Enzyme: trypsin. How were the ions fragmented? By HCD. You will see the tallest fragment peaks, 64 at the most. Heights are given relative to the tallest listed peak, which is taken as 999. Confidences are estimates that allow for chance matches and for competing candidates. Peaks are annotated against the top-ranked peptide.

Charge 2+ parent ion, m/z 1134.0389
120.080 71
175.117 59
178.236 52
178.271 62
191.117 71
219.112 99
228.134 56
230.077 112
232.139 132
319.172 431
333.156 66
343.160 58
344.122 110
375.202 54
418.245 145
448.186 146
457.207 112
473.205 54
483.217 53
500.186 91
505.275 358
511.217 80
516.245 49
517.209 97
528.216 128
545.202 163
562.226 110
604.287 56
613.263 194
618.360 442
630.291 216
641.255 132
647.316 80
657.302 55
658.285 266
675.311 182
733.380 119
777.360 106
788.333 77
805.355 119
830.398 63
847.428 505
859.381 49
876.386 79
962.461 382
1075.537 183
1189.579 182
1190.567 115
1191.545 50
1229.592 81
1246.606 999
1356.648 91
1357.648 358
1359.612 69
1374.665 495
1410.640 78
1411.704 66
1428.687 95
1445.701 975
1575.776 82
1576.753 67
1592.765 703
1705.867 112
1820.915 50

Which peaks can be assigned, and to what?
120.080 -> immonium F, 175.117 -> y1, 191.117 -> a2, 219.112 -> b2, 228.134 -> internal-NL, 230.077 -> internal-ND, 232.139 -> y2, 319.172 -> y3, 333.156 -> b3, 343.160 -> internal-DNL, 344.122 -> internal-NDN, 375.202 -> internal-NLF, 418.245 -> y4, 448.186 -> b4, 457.207 -> internal-NDNL, 505.275 -> y5, 545.202 -> b5-NH3, 562.226 -> b5, 618.360 -> y6, 647.316 -> a6, 657.302 -> b6-H2O, 658.285 -> b6-NH3, 675.311 -> b6, 733.380 -> y7, 805.355 -> b7-NH3, 830.398 -> y8-NH3, 847.428 -> y8, 876.386 -> b8-NH3, 962.461 -> y9, 1075.537 -> y10, 1189.579 -> y11, 1229.592 -> y12-NH3, 1246.606 -> y12, 1356.648 -> y13-H2O, 1357.648 -> y13-NH3, 1374.665 -> y13, 1428.687 -> y14-NH3, 1445.701 -> y14, 1592.765 -> y15, 1705.867 -> y16

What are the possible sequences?
FANDNLFAQGNIDNDLSVSGR
Assignment confidence: 0.99
Other contenders: none in contention

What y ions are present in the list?
y1, y2, y3, y4, y5, y6, y7, y8, y9, y10, y11, y12, y13, y14, y15 and y16.

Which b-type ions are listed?
b2, b3, b4, b5 and b6.

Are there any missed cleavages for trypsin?
The peptide contains none.

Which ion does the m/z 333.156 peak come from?
The ion b3 gives the peak at m/z 333.156; it corresponds to the first 3 residues (FAN), charge 1+.